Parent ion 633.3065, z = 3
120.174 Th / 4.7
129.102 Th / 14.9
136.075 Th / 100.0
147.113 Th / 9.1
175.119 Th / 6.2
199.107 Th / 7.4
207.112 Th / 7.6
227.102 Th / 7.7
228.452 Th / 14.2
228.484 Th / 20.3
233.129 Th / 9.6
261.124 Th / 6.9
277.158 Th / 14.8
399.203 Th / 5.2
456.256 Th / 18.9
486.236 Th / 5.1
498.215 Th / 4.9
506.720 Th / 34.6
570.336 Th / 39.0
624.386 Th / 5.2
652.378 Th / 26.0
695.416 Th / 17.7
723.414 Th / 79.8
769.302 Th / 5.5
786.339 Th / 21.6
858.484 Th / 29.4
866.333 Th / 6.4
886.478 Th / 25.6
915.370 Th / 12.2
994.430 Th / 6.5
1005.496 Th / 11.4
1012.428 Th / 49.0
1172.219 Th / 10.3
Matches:
  RVEAPVAYPEGENSHDK - near certain, 99%
Modified residues: none; Mass error: +0.6 ppm; Explained intensity: 80%; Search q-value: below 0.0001; Protein: MORC family CW-type zinc finger protein 4 (MORC4, Q8TE76)
Assigned peaks:
129.10 → y1-H2O
136.08 → imm(Y)
147.11 → y1
199.11 → internal-PE-CO
227.10 → internal-PE
233.13 → internal-YP-CO
261.12 → internal-YP
277.16 → b5²⁺
399.20 → y3
456.26 → b4
486.24 → y4
506.72 → y9²⁺
624.39 → a6
652.38 → b6
695.42 → a7
723.41 → b7
769.30 → y7-NH3
786.34 → y7
858.48 → a8
886.48 → b8
915.37 → y8
994.43 → y9-H2O
1012.43 → y9

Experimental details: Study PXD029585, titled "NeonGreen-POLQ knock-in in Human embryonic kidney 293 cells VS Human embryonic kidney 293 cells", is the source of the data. Sample origin: Homo sapiens. Sample conditions: strain: HEK-293T; material: nuclear extract; extract: mNeonGreen-Trap immunoprecipitation. Digested with trypsin. Peptides were fragmented with HCD and the spectra were recorded on Orbitrap Exploris 480.